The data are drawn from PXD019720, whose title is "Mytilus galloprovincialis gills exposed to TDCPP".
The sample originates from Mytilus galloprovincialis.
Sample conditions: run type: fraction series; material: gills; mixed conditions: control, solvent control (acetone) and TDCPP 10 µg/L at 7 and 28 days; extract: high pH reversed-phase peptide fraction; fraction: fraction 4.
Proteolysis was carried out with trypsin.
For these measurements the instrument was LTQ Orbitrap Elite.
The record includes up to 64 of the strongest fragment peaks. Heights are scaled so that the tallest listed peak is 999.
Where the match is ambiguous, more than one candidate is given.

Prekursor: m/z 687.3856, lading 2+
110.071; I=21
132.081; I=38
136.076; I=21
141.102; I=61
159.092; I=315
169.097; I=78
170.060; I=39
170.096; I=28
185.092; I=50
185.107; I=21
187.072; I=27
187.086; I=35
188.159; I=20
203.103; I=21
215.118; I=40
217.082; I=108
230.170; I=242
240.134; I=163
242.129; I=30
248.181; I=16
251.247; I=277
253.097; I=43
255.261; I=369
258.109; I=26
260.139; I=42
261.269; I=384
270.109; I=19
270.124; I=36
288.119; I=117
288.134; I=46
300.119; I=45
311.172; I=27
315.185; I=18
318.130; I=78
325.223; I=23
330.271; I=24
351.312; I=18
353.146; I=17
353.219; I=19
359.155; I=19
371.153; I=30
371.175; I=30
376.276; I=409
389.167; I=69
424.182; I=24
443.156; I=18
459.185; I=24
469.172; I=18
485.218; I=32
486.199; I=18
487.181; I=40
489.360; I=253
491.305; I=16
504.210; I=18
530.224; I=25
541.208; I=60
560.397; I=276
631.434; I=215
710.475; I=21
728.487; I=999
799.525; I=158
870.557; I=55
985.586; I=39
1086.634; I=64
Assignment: WTTDAAPAAIK(tmt) (0.99)
Mods: a TMT 6/10/11-plex tag on K11; Precursor mass error: +0.9 ppm; Intensity explained: 70%; Protein: Profilin (MGAL_10B041021, A0A8B6FT25); Species: Mytilus galloprovincialis; Residues the ladder does not order: W1-T2
Explained peaks: 728.487 y5+, 376.276 y1+, 159.092 imm W, 560.397 y3+, 489.360 y2+, 230.170 whole tag, 631.434 y4+, 240.134 internal AAP, 799.525 y6+, 288.119 internal TDA, 217.082 internal TD, 318.130 internal TTD, 169.097 internal AP, 389.167 internal TTDA, 1086.634 y9+, 141.102 internal AP-CO, 870.557 y7+, 185.092 internal TT-H2O, 288.134 b2+, 300.119 internal TTD-H2O, 260.139 a2+, 985.586 y8+, 270.124 b2-H2O+, 371.175 b3-H2O+, 187.072 internal DA, 311.172 internal AAPA, 258.109 internal DAA, 203.103 internal TT, 359.155 internal TDAA, 270.109 internal TDA-H2O, 353.219 internal PAAI, 486.199 b4-H2O+, 504.210 b4+